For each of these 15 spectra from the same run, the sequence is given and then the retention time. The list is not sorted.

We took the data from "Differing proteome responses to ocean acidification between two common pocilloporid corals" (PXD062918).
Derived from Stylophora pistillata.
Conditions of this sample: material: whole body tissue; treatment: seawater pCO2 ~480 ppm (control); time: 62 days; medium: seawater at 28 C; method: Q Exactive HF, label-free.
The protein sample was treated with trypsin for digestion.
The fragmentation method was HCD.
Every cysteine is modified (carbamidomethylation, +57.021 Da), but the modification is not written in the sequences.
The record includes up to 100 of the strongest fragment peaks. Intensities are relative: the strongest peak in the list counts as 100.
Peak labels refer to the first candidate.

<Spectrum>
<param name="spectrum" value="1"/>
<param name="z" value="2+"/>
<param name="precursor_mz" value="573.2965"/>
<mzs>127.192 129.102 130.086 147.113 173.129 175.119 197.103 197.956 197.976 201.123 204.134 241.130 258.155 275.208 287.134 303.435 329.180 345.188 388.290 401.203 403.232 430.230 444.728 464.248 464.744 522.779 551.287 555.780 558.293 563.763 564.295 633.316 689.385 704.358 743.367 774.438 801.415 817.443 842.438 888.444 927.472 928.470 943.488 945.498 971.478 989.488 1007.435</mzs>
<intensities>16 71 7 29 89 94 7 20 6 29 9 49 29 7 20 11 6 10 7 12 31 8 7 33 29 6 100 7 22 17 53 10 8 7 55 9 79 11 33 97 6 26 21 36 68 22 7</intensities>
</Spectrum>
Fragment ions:
| m/z | ion |
|---|---|
| 888.444 | y8 |
| 175.119 | y1 |
| 801.415 | y7 |
| 971.478 | b9 |
| 743.367 | b7 |
| 564.295 | p-H2O²⁺ |
| 241.130 | b2-NH3 |
| 842.438 | b8 |
| 403.232 | y3 |
| 258.155 | b2 |
| 943.488 | a9 |
| 287.134 | y2-NH3 |
| 401.203 | y7²⁺ |
| 633.316 | y5 |
| 345.188 | b3 |
| 444.728 | y8²⁺ |
| 704.358 | y6 |
| 522.779 | y9²⁺ |
Possible sequences:
* TRSPATEVER, probability 0.99
Elution time: 3.4 minutes

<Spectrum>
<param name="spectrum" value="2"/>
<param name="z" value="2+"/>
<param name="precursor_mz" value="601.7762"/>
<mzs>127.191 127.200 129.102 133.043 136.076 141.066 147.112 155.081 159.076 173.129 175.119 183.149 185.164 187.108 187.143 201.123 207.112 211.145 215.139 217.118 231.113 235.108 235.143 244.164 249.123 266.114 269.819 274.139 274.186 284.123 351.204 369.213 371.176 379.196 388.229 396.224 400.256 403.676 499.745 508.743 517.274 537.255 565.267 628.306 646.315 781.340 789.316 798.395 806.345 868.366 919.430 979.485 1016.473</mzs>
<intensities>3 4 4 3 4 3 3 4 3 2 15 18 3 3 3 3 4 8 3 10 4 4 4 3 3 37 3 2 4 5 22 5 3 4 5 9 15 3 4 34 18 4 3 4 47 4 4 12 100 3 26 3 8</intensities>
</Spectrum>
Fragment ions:
| m/z | ion |
|---|---|
| 806.345 | y6 |
| 646.315 | y5 |
| 266.114 | b3-H2O |
| 508.743 | y8²⁺ |
| 919.430 | y7 |
| 517.274 | y4 |
| 183.149 | internal-PL-CO |
| 175.119 | y1 |
| 211.145 | internal-PL |
| 1016.473 | y8 |
| 284.123 | b3 |
| 388.229 | y3 |
| 379.196 | b4-H2O |
| 537.255 | y9²⁺ |
| 274.186 | y2 |
| 155.081 | internal-GP |
| 789.316 | y6-NH3 |
| 628.306 | y5-H2O |
| 403.676 | y6²⁺ |
| 133.043 | immonium C(cam) |
| 159.076 | a2 |
| 371.176 | internal-PLC |
Possible sequences:
* EGPLCEENVR, probability 0.99
Elution time: 28.6 minutes

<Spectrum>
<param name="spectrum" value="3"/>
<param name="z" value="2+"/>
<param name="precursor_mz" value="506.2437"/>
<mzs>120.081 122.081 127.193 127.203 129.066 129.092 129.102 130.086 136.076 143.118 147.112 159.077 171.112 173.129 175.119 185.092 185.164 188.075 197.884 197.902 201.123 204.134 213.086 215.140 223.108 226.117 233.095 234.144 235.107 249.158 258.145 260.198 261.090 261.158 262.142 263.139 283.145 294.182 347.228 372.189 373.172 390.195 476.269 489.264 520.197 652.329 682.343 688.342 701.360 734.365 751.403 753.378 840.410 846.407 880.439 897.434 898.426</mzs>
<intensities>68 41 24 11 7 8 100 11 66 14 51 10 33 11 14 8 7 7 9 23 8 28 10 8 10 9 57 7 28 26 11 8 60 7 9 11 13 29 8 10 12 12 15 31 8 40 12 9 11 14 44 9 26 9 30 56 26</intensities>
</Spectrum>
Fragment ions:
| m/z | ion |
|---|---|
| 129.102 | y1-H2O |
| 136.076 | immonium Y |
| 261.090 | b2 |
| 233.095 | a2 |
| 147.112 | y1 |
| 751.403 | y6 |
| 652.329 | y5 |
| 489.264 | y4 |
| 880.439 | y7 |
| 734.365 | y6-NH3 |
| 390.195 | y3 |
| 373.172 | y3-NH3 |
| 130.086 | y1-NH3 |
| 372.189 | y3-H2O |
| 262.142 | y2 |
Possible sequences:
* MEVYVQDK, probability 0.99
Elution time: 16.1 minutes

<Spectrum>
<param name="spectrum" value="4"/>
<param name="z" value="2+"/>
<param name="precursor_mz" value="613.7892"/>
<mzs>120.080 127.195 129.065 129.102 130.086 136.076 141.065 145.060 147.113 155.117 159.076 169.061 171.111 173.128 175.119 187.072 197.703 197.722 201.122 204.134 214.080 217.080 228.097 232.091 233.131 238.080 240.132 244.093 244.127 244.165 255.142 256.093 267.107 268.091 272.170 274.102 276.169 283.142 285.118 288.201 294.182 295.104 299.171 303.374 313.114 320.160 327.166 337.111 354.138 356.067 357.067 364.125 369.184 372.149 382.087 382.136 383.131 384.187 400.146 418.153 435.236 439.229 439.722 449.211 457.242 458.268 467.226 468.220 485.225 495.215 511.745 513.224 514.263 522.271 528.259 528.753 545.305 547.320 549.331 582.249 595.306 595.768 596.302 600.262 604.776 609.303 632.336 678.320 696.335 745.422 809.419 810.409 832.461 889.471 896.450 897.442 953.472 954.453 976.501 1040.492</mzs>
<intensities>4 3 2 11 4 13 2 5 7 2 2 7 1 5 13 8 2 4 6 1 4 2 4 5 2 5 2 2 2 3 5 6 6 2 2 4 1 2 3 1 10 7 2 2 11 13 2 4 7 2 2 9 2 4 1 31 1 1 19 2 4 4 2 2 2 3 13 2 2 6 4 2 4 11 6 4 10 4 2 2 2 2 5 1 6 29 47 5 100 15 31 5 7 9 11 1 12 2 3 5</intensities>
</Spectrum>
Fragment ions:
| m/z | ion |
|---|---|
| 696.335 | y6 |
| 632.336 | y6-CH4SO |
| 809.419 | y7 |
| 609.303 | y5 |
| 400.146 | b5-H2O |
| 745.422 | y7-CH4SO |
| 175.119 | y1 |
| 953.472 | y9 |
| 896.450 | y8 |
| 313.114 | b4-H2O |
| 522.271 | y4 |
| 545.305 | y5-CH4SO |
| 889.471 | y9-CH4SO |
| 187.072 | b2 |
| 169.061 | b2-H2O |
| 256.093 | b3-H2O |
| 201.122 | internal-SI |
| 604.776 | p-H2O²⁺ |
| 232.091 | internal-SGS |
| 173.128 | internal-SI-CO |
| 678.320 | y6-H2O |
| 145.060 | internal-GS |
| 1040.492 | y10 |
| 435.236 | y3 |
| 511.745 | y10-H2O²⁺ |
| 214.080 | internal-SGS-H2O |
| 274.102 | b3 |
| 976.501 | y10-CH4SO |
| 513.224 | b6-H2O |
| 159.076 | a2 |
| 418.153 | b5 |
| 439.722 | y8-H2O²⁺ |
| 600.262 | b7-H2O |
| 288.201 | y2 |
Possible sequences:
* EGSGSISSSM(ox)LR, probability 0.99
Elution time: 11.2 minutes

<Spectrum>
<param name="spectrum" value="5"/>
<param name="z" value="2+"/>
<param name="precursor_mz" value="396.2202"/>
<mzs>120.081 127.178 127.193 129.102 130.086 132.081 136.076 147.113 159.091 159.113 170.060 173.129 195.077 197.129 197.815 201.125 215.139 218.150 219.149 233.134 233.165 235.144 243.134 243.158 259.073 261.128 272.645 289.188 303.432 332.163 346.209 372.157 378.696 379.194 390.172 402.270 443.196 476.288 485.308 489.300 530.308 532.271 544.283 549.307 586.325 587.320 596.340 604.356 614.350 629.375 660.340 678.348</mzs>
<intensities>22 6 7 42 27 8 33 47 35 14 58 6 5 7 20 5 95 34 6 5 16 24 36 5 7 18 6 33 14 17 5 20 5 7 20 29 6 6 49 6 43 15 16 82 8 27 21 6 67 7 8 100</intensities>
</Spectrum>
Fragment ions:
| m/z | ion |
|---|---|
| 678.348 | y6 |
| 215.139 | a2 |
| 549.307 | y5 |
| 614.350 | y6-CH4SO |
| 485.308 | y5-CH4SO |
| 147.113 | y1 |
| 129.102 | y1-H2O |
| 243.134 | b2 |
| 218.150 | y2 |
| 289.188 | y3 |
| 402.270 | y4 |
| 130.086 | y1-NH3 |
| 390.172 | b3 |
| 372.157 | b3-H2O |
| 261.128 | internal-M(ox)L |
| 332.163 | internal-M(ox)LA |
| 660.340 | y6-H2O |
| 233.134 | internal-M(ox)L-CO |
| 201.125 | y2-NH3 |
Possible sequences:
* LEM(ox)LAAK, probability 0.99
Elution time: 9.4 minutes

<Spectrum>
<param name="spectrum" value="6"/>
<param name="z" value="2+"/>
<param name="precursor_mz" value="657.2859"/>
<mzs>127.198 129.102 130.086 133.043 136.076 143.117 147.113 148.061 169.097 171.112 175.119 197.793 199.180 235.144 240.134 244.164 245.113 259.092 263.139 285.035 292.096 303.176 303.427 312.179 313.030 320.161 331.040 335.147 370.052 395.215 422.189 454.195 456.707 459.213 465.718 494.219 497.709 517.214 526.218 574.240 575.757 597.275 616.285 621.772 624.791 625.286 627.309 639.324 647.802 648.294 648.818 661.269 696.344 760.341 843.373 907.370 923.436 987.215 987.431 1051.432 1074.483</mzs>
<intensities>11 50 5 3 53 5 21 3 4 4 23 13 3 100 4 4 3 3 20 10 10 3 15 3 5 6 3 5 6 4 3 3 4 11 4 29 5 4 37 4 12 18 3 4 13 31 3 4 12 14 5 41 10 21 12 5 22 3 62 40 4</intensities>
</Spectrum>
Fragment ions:
| m/z | ion |
|---|---|
| 235.144 | a2 |
| 987.431 | y9-CH4SO |
| 136.076 | immonium Y |
| 661.269 | y5 |
| 1051.432 | y9 |
| 526.218 | y9²⁺ |
| 625.286 | p-CH4SO²⁺ |
| 494.219 | y9-CH4SO²⁺ |
| 175.119 | y1 |
| 760.341 | y6 |
| 263.139 | b2 |
| 597.275 | y5-CH4SO |
| 843.373 | y7-CH4SO |
| 575.757 | y10²⁺ |
| 459.213 | y3 |
| 696.344 | y6-CH4SO |
| 292.096 | internal-GSM(ox) |
| 320.161 | b3 |
| 497.709 | y8²⁺ |
| 907.370 | y7 |
| 574.240 | y4 |
| 395.215 | y3-CH4SO |
| 517.214 | y9-H2O²⁺ |
| 454.195 | y7²⁺ |
| 312.179 | y2 |
Possible sequences:
* YVGSM(ox)VSDM(ox)HR, probability 0.99
Elution time: 4.4 minutes

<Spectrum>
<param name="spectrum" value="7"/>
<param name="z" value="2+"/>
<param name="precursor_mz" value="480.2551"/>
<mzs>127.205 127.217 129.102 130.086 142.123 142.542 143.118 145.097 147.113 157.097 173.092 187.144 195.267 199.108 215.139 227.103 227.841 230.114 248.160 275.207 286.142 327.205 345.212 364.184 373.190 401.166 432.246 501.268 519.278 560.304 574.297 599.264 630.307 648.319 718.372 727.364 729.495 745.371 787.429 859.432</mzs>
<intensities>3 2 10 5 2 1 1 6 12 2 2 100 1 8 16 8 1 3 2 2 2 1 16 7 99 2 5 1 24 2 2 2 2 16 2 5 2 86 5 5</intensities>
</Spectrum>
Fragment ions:
| m/z | ion |
|---|---|
| 187.144 | a2 |
| 373.190 | y7²⁺ |
| 745.371 | y7 |
| 519.278 | y5 |
| 215.139 | b2 |
| 648.319 | y6 |
| 345.212 | y3 |
| 147.113 | y1 |
| 129.102 | y1-H2O |
| 199.108 | internal-PT |
| 227.103 | internal-PE |
| 364.184 | y7-H2O²⁺ |
| 432.246 | y4 |
| 130.086 | y1-NH3 |
| 727.364 | y7-H2O |
| 630.307 | y6-H2O |
| 401.166 | internal-PESS |
| 599.264 | internal-PESSPT |
| 248.160 | y2 |
| 286.142 | internal-SPT |
| 501.268 | y5-H2O |
| 327.205 | y3-H2O |
Possible sequences:
* TIPESSPTK, probability 0.99
Elution time: 7.0 minutes

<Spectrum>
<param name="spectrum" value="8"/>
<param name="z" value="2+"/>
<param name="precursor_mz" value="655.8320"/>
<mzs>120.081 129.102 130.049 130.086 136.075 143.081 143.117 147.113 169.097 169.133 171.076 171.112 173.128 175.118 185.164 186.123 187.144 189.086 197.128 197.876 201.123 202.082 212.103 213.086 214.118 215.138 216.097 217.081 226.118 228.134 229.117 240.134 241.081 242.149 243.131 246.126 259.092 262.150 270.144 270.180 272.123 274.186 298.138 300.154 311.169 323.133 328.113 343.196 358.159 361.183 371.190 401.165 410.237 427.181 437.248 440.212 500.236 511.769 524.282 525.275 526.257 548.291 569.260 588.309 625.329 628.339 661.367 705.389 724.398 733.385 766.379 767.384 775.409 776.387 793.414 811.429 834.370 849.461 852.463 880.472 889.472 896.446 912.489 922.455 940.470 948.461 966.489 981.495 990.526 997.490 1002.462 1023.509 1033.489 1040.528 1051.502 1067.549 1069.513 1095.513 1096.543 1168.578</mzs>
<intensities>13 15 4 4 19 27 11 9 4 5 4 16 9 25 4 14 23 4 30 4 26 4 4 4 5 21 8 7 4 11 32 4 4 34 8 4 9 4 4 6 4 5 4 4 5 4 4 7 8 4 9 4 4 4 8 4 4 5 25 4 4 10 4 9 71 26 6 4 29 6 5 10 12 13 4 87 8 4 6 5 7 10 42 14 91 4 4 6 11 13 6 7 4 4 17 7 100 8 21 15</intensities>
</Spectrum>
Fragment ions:
| m/z | ion |
|---|---|
| 1069.513 | y9 |
| 940.470 | y8 |
| 811.429 | y7 |
| 625.329 | y5 |
| 242.149 | b3 |
| 229.117 | internal-VE |
| 724.398 | y6 |
| 143.081 | b2 |
| 201.123 | internal-VT |
| 175.118 | y1 |
| 524.282 | y4 |
| 136.075 | immonium Y |
| 1051.502 | y9-H2O |
| 171.112 | internal-AV |
| 1168.578 | y10 |
| 922.455 | y8-H2O |
| 143.117 | internal-AV-CO |
| 173.128 | internal-VT-CO |
| 371.190 | b4 |
| 259.092 | internal-EE |
| 358.159 | internal-VEE |
| 437.248 | y3 |
| 343.196 | a4 |
| 217.081 | internal-ES |
| 274.186 | y2 |
| 189.086 | internal-TS |
| 300.154 | internal-AVE |
| 500.236 | b5 |
| 241.081 | internal-EE-H2O |
| 526.257 | y9-H2O²⁺ |
| 171.076 | internal-TS-H2O |
| 793.414 | y7-H2O |
| 569.260 | b6-H2O |
Possible sequences:
* AAVEESVTSYVR, probability 0.99
Elution time: 46.4 minutes

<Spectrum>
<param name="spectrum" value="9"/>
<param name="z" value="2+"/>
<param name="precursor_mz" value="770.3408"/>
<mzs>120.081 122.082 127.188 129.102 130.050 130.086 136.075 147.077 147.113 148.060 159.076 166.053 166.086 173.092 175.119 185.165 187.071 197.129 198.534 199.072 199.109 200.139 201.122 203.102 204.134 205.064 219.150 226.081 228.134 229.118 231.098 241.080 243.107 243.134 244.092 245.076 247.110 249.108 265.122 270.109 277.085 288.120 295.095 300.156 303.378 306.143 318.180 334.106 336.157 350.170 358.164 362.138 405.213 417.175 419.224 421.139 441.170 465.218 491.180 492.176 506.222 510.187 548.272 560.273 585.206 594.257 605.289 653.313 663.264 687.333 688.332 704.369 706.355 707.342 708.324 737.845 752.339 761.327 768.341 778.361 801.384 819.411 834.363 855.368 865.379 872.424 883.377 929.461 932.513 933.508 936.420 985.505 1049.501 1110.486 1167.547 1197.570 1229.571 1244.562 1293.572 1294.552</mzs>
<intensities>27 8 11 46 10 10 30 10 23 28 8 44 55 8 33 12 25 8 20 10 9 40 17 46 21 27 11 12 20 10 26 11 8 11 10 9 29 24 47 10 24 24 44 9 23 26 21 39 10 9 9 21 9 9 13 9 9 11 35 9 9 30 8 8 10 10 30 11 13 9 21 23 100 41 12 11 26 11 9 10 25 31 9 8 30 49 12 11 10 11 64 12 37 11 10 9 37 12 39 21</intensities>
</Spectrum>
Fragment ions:
| m/z | ion |
|---|---|
| 936.420 | y8 |
| 872.424 | y8-CH4SO |
| 1293.572 | y11 |
| 1049.501 | y9 |
| 1229.571 | y11-CH4SO |
| 491.180 | b4 |
| 175.119 | y1 |
| 865.379 | y7 |
| 247.110 | b2 |
| 801.384 | y7-CH4SO |
| 362.138 | b3 |
| 985.505 | y9-CH4SO |
Possible sequences:
* VM(ox)DEIASM(ox)ENNVR, probability 0.99
Elution time: 26.6 minutes

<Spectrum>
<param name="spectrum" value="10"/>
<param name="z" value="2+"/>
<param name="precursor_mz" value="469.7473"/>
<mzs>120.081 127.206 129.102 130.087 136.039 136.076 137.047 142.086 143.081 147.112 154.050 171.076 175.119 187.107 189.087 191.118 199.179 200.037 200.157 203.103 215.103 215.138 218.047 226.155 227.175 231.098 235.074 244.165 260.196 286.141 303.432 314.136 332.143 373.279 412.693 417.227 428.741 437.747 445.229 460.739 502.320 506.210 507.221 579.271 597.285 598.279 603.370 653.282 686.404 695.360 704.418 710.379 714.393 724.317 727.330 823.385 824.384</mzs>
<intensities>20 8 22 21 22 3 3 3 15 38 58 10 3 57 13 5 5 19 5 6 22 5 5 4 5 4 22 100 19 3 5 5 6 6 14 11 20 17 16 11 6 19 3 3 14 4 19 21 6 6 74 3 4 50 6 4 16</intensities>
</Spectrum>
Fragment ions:
| m/z | ion |
|---|---|
| 704.418 | y6 |
| 147.112 | y1 |
| 235.074 | b2 |
| 129.102 | y1-H2O |
| 130.087 | y1-NH3 |
| 260.196 | y2 |
| 603.370 | y5 |
| 437.747 | p-CH4SO²⁺ |
| 445.229 | internal-TTEL |
| 417.227 | y7-H2O²⁺ |
| 460.739 | p-H2O²⁺ |
| 171.076 | b2-CH4SO |
| 686.404 | y6-H2O |
| 373.279 | y3 |
| 502.320 | y4 |
| 332.143 | internal-TTE |
| 314.136 | internal-TTE-H2O |
Possible sequences:
* SM(ox)TTELLK, probability 0.99
Elution time: 14.7 minutes

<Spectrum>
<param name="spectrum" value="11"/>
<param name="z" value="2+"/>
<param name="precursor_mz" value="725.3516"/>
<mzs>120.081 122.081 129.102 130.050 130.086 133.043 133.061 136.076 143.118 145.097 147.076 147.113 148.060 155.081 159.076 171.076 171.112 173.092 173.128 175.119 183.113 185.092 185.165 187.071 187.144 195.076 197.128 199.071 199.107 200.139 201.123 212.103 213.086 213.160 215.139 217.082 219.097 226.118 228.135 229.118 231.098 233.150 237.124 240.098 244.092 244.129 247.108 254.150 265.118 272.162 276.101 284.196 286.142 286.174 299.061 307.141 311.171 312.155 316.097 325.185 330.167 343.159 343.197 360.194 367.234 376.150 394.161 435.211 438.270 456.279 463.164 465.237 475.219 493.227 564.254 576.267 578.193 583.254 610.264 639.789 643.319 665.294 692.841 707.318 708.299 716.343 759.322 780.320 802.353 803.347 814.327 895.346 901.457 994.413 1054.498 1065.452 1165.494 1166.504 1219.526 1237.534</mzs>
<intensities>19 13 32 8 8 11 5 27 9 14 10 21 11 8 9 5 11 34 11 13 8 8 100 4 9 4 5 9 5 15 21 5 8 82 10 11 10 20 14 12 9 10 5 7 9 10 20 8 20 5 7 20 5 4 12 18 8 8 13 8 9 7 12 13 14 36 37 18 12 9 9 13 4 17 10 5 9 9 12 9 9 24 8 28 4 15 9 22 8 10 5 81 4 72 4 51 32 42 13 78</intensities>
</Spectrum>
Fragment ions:
| m/z | ion |
|---|---|
| 185.165 | a2 |
| 213.160 | b2 |
| 895.346 | y8 |
| 1237.534 | y12 |
| 994.413 | y9 |
| 1065.452 | y10 |
| 1166.504 | y11 |
| 173.092 | internal-AT |
| 129.102 | y1-H2O |
| 665.294 | y6 |
| 780.320 | y7 |
| 147.113 | y1 |
| 284.196 | b3 |
| 226.118 | internal-ATA-H2O |
| 307.141 | y2 |
| 716.343 | p-H2O²⁺ |
| 145.097 | internal-AT-CO |
| 367.234 | b4-H2O |
| 1219.526 | y12-H2O |
| 343.197 | internal-VATA |
| 610.264 | y12-H2O²⁺ |
| 438.270 | b5-H2O |
| 133.043 | immonium C(cam) |
| 171.112 | internal-VA |
| 217.082 | internal-DT |
| 244.129 | internal-ATA |
| 143.118 | internal-VA-CO |
| 456.279 | b5 |
| 199.071 | internal-DT-H2O |
| 231.098 | internal-TE |
| 159.076 | internal-EG-CO |
| 213.086 | internal-TE-H2O |
| 130.086 | y1-NH3 |
| 254.150 | internal-VAT-H2O |
| 155.081 | internal-AT-H2O |
| 286.142 | internal-AVD |
| 272.162 | internal-VAT |
| 187.071 | internal-EG |
| 1054.498 | b11-H2O |
Possible sequences:
* LVATAVDDTEGACK, probability 0.99
Elution time: 32.6 minutes

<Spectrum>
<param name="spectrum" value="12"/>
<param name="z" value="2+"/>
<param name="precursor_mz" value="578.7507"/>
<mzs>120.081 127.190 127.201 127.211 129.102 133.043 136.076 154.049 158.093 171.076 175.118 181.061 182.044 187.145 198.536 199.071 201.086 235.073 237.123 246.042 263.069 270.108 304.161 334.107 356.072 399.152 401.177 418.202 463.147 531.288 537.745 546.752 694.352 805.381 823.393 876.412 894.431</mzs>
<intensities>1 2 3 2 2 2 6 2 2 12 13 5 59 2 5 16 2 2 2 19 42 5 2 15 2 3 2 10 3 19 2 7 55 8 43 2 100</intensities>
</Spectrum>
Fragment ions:
| m/z | ion |
|---|---|
| 894.431 | y7 |
| 694.352 | y5 |
| 823.393 | y6 |
| 263.069 | b2 |
| 531.288 | y4 |
| 199.071 | b2-CH4SO |
| 334.107 | b3 |
| 175.118 | y1 |
| 418.202 | y3 |
| 805.381 | y6-H2O |
| 546.752 | p-CH4SO²⁺ |
| 136.076 | immonium Y |
| 270.108 | b3-CH4SO |
| 399.152 | b4-CH4SO |
| 463.147 | b4 |
| 401.177 | y3-NH3 |
| 201.086 | internal-AE |
| 876.412 | y7-H2O |
| 304.161 | y2 |
| 158.093 | y1-NH3 |
| 235.073 | a2 |
Possible sequences:
* DM(ox)AEYLNER, probability 0.99
Elution time: 17.8 minutes

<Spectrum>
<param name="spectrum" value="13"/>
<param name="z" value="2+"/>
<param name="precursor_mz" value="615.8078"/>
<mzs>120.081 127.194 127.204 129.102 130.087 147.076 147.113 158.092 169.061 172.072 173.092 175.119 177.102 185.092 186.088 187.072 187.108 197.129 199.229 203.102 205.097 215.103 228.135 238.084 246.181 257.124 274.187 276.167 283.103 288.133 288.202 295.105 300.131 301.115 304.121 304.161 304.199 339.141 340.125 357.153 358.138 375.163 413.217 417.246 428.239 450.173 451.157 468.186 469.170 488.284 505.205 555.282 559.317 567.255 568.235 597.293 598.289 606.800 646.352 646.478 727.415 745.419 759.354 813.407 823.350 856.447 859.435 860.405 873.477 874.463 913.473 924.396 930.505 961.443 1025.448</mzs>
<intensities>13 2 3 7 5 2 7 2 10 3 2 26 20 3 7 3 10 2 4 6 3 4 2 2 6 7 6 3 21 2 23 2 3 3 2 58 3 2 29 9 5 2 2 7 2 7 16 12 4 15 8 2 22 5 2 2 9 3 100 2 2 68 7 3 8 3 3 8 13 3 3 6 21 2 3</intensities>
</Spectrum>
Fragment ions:
| m/z | ion |
|---|---|
| 646.352 | y6 |
| 745.419 | y7 |
| 340.125 | b4-H2O |
| 175.119 | y1 |
| 288.202 | y2 |
| 559.317 | y5 |
| 930.505 | y9 |
| 283.103 | b3-H2O |
| 488.284 | y4 |
| 873.477 | y8 |
| 468.186 | b5-H2O |
| 169.061 | b2-H2O |
| 187.108 | internal-VS |
| 357.153 | internal-GNGQ |
| 186.088 | internal-GQ |
| 417.246 | y3 |
| 358.138 | b4 |
| 567.255 | b6-H2O |
| 469.170 | b5-NH3 |
| 856.447 | y8-NH3 |
| 172.072 | internal-GN |
| 913.473 | y9-NH3 |
| 187.072 | b2 |
| 300.131 | internal-NGQ |
| 606.800 | p-H2O²⁺ |
| 301.115 | b3 |
| 428.239 | y8-H2O²⁺ |
| 568.235 | b6-NH3 |
| 727.415 | y7-H2O |
| 228.135 | internal-QV |
| 158.092 | y1-NH3 |
Possible sequences:
* EGNGQVSAAELR, probability 0.99
Elution time: 13.9 minutes

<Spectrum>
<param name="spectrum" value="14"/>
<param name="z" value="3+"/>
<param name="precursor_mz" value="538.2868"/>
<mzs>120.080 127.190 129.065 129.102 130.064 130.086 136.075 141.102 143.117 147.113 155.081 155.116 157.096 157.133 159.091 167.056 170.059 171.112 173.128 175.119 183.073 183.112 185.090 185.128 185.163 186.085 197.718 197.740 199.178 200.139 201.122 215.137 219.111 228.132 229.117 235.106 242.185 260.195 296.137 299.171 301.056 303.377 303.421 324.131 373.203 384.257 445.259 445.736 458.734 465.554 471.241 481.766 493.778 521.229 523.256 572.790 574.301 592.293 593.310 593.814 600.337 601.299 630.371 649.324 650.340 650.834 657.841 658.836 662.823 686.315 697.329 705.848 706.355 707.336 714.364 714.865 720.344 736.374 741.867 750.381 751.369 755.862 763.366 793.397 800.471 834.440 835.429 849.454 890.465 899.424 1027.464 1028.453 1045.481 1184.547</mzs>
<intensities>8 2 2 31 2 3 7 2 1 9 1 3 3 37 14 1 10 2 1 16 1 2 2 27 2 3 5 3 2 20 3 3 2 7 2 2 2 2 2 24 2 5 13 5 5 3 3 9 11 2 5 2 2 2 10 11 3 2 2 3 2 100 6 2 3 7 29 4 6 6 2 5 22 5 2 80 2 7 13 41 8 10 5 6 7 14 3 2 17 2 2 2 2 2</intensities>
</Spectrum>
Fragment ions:
| m/z | ion |
|---|---|
| 601.299 | y10²⁺ |
| 714.865 | y12²⁺ |
| 750.381 | y13²⁺ |
| 157.133 | a2 |
| 129.102 | internal-GV-CO |
| 657.841 | y11²⁺ |
| 185.128 | b2 |
| 299.171 | b3 |
| 706.355 | y12-NH3²⁺ |
| 200.139 | internal-NI-CO |
| 175.119 | y1 |
| 741.867 | y13-NH3²⁺ |
| 458.734 | y7²⁺ |
| 572.790 | y9²⁺ |
| 523.256 | y8²⁺ |
| 228.132 | internal-NI |
| 686.315 | y5-NH3 |
| 445.259 | y3 |
| 201.122 | internal-VE-CO |
| 157.096 | internal-GV |
| 186.085 | internal-AN |
| 574.301 | y4 |
| 592.293 | y10-H2O²⁺ |
| 899.424 | y7-NH3 |
| 229.117 | internal-VE |
| 649.324 | y11-NH3²⁺ |
| 171.112 | internal-IG |
| 143.117 | internal-IG-CO |
Possible sequences:
* LANIGVENVEENRR, probability 0.99
Elution time: 58.2 minutes

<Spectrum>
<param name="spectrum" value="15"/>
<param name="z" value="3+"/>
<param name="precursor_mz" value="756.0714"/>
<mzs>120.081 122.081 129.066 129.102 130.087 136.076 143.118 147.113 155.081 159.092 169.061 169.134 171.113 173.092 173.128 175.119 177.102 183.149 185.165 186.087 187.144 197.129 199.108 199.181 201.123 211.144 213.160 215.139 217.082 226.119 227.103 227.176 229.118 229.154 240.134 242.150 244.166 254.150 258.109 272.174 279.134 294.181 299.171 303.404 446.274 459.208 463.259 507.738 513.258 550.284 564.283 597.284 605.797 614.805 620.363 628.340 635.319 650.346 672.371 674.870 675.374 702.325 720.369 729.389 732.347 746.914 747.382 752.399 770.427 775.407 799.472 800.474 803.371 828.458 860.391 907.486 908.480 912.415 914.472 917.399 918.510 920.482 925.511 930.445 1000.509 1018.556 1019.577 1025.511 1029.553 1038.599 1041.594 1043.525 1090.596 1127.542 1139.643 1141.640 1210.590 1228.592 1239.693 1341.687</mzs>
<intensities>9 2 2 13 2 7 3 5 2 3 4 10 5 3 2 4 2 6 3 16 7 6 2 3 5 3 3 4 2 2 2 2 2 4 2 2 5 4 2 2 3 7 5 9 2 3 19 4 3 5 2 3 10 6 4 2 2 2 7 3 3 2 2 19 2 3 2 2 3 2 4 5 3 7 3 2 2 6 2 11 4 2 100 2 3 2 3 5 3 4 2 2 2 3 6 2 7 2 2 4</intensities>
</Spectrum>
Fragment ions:
| m/z | ion |
|---|---|
| 925.511 | y9 |
| 463.259 | y9²⁺ |
| 729.389 | y7 |
| 186.087 | b2 |
| 605.797 | b12-H2O²⁺ |
| 169.134 | internal-PV-CO |
| 187.144 | internal-IT-CO |
| 828.458 | y8 |
| 672.371 | y6 |
| 1210.590 | b12-H2O |
| 183.149 | internal-PI-CO |
| 1139.643 | y11 |
| 614.805 | b12²⁺ |
| 197.129 | internal-PV |
| 299.171 | b3 |
| 171.113 | internal-LG |
| 1038.599 | y10 |
| 507.738 | b10²⁺ |
| 215.139 | internal-IT |
| 175.119 | y1 |
| 254.150 | internal-PVG |
| 169.061 | b2-NH3 |
| 1341.687 | b13 |
| 459.208 | b4 |
| 143.118 | internal-LG-CO |
| 803.371 | b7 |
| 1127.542 | b11 |
| 211.144 | internal-PI |
| 860.391 | b8 |
| 908.480 | y9-NH3 |
| 564.283 | b11²⁺ |
| 155.081 | internal-GP |
| 217.082 | internal-DT |
| 199.108 | internal-PE-CO |
| 1228.592 | b12 |
| 227.103 | internal-PE |
| 702.325 | b6 |
| 446.274 | y4 |
| 242.150 | internal-QI |
Possible sequences:
* GQICKDTGGPITIPVGPETLGR, probability 0.99
Elution time: 68.0 minutes